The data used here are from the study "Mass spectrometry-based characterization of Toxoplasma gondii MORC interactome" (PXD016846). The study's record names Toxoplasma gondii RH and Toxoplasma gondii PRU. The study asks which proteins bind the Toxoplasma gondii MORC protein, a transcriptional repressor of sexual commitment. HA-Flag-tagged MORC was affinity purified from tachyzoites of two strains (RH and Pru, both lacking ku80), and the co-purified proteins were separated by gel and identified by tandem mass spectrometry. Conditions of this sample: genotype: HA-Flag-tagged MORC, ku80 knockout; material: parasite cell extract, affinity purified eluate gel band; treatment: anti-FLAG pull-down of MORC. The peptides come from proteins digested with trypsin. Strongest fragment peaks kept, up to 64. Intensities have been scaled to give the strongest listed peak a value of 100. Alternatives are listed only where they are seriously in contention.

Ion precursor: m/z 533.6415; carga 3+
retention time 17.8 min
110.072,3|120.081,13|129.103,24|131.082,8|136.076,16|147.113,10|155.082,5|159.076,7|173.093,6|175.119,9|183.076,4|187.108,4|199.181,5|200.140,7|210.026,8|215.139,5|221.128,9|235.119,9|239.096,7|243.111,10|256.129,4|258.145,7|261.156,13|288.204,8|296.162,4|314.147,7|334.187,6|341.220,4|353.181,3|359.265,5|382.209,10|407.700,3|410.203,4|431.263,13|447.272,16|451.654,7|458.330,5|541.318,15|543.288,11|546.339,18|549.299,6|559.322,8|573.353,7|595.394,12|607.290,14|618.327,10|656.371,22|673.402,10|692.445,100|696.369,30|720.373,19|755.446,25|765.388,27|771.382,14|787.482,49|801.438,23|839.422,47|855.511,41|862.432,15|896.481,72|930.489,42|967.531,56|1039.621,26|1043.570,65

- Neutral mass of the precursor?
  1597.903 Da, i.e. (m/z − 1.00728) × 3.

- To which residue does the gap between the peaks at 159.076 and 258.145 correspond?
  The residue matching the gap of 99.069 is valine (V), residue mass 99.068.

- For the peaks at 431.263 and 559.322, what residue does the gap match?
  A residue mass of 128.059, that of glutamine (Q), matches the observed gap of 128.059.

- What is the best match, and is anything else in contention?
    SAVVAKLEELQAVGGK (prob. 99%)

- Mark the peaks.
  * 1043.570 = y10
* 930.489 = y9
* 129.103 = y1-H2O
* 801.438 = y8
* 261.156 = y3
* 431.263 = y5
* 147.113 = y1
* 559.322 = y6
* 131.082 = y3++
* 159.076 = b2
* 258.145 = b3
* 187.108 = y2-NH3
Further peaks fit a co-eluting peptide: EALGGQALYPHVLVK, 3+, precursor 532.30. Ions: y3 359.265, y5 595.394, y6 692.445, y7 855.511